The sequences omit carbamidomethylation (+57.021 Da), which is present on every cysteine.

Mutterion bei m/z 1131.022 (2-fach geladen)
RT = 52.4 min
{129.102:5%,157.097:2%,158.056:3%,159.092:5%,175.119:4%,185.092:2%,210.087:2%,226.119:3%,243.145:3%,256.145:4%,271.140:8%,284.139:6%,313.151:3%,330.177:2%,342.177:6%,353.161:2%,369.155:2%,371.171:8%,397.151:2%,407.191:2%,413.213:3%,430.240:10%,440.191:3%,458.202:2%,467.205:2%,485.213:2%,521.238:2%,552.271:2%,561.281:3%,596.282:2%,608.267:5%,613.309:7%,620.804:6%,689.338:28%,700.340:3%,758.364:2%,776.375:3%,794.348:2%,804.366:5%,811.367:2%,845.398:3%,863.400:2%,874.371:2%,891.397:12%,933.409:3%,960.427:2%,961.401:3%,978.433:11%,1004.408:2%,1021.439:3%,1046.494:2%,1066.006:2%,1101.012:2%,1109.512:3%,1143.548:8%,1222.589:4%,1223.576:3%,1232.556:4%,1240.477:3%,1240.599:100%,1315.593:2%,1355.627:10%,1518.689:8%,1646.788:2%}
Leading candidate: [Carbamyl]-SPWSNKYDPPLEDGAMPSAR (possible, 55%) or SPWSNK[Carbamyl]YDPPLEDGAMPSAR (possible, 45%)
The doubt is over which residue is modified.
Source protein: F-actin-capping protein subunit beta (CAPZB, P47756) | Protein's organism: Homo sapiens | Observed mass: 2260.029 Da
Assigned peaks for the first candidate:
- int(PS-28), 157.097
- imm W, 159.092
- y1, 175.119
- int(PS), 185.092
- b2-18, 210.087
- int(NK), 243.145
- int(PW-28), 256.145
- int(PW), 284.139
- int(SNK), 330.177
- int(PWS-18), 353.161
- int(PWS), 371.171
- int(KYD), 407.191
- y4-17, 413.213
- y4, 430.240
- int(PWSN), 485.213
- int(NKYD), 521.238
- int(PPLED), 552.271
- y5, 561.281
- int(PWSNK), 613.309
- y12^2, 620.804
- y7, 689.338
- int(PWSNKY), 776.375
- y8, 804.366
- y9, 933.409
- b8-17, 1004.408
- b8, 1021.439
- y10, 1046.494
- y19^2, 1066.006
- y11, 1143.548
- y12-18, 1222.589
- y12-17, 1223.576
- y12, 1240.599
- y13, 1355.627
- y14, 1518.689
- y15, 1646.788

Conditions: The sample comes from Homo sapiens. The sample: clinical group: histologically normal; time: adult; material: monocytes; extract: basic reversed-phase peptide fractionation; method: basic reversed-phase fractionation, LTQ Orbitrap Elite; fraction: 04. The enzyme used for digestion was trypsin. Fragmentation by HCD.